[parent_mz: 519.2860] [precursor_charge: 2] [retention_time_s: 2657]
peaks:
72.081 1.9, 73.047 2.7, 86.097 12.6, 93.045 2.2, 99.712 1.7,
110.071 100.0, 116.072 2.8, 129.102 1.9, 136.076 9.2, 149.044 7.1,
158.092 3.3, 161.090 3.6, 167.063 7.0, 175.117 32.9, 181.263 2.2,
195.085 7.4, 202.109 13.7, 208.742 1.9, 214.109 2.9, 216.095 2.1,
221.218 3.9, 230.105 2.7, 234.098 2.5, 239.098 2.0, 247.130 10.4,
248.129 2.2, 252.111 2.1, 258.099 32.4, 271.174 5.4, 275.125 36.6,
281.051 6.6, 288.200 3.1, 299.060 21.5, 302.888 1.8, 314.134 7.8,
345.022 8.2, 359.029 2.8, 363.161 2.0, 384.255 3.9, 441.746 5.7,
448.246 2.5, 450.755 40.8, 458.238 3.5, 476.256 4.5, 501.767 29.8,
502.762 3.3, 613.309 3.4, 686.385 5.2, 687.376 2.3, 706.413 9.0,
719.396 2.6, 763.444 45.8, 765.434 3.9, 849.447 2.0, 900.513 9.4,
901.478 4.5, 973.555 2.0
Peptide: HHGGTFLIR [50%] or HHGGTFIIR [50%]
What each peak is under the best match: 86.097 = immonium L/I, 110.071 = immonium H, 158.092 = y(1)-NH3, 175.117 = y(1), 195.085 = b(4) 2+, 216.095 = internal GGT, 247.130 = a(2), 271.174 = y(2)-NH3, 275.125 = b(2), 288.200 = y(2), 314.134 = b(3)-H2O, 384.255 = y(3)-NH3, 441.746 = y(8)-H2O 2+, 450.755 = y(8) 2+, 706.413 = y(6), 763.444 = y(7), 900.513 = y(8)

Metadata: Species in the dataset: Streptococcus pneumoniae TIGR4 and Streptococcus pneumoniae D39. The sample: strain: D39; genotype: wild type; material: cell lysate; extract: size-exclusion fractions 4-5, >10 kDa, SDS-PAGE band. The enzyme used for digestion was trypsin. Source instrument: Q Exactive HF.